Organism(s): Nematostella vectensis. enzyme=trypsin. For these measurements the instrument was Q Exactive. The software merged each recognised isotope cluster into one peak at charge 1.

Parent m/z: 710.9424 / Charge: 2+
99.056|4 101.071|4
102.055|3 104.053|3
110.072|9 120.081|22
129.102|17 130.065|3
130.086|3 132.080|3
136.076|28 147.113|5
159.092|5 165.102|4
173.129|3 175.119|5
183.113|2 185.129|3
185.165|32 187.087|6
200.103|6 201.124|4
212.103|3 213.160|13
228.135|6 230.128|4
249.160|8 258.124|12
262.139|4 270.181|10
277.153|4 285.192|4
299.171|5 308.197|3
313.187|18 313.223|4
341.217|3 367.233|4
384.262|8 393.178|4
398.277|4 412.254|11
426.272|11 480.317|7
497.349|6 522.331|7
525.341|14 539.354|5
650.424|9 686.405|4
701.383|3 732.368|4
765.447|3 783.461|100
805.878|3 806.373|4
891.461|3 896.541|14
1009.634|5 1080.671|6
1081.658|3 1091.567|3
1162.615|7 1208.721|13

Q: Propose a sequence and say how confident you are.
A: LVGAALIPPLTIKD, probability 99%

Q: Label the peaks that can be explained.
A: 783.461 is y7, 185.165 is a2, 313.187 is int(GAAL), 896.541 is y8, 525.341 is b6, 1208.721 is y12, 213.160 is b2, 412.254 is b5, 270.181 is b3, 650.424 is int(PPLTIK), 384.262 is a5, 522.331 is int(PPLTI), 200.103 is int(GAA), 228.135 is int(VGA), 1080.671 is y10, 1009.634 is y9, 299.171 is int(VGAA), 686.405 is y6, 262.139 is y2, 313.223 is a4, 341.217 is b4, 308.197 is int(IPP), 765.447 is y7-H2O, 185.129 is int(AL)

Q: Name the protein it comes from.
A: NADH dehydrogenase [ubiquinone] 1 alpha subcomplex assembly factor 3 (NEMVEDRAFT_v1g212760, A7SIF4), residues 155 to 168.

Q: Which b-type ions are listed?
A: b2, b3, b4, b5 and b6.